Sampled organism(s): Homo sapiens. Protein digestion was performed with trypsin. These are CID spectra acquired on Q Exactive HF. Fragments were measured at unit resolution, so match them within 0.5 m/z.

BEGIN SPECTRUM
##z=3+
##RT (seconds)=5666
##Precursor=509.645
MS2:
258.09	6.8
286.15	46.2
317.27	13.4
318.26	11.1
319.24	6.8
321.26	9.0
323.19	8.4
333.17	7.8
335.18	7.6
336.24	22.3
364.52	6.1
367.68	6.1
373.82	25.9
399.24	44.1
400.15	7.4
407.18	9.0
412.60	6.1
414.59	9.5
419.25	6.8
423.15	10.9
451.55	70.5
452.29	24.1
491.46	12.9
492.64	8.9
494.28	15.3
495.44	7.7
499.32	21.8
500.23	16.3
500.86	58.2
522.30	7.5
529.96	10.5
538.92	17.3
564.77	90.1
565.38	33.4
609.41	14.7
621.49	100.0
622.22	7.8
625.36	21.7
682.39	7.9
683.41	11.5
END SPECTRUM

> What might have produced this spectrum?
DGLLIIGVHSAK(tmtpro) [near certain]

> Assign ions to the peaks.
ion	m/z
y2	522.30
y3	609.41
y4++	373.82
y8++	564.77
y9++	621.49
b3	286.15
b4	399.24
b6	625.36
b7	682.39
b11++	538.92
b11-H2O++	529.96
a3	258.09
y6++ or y1	451.55
b5-H2O or b10-H2O++	494.28
b4 isotope	400.15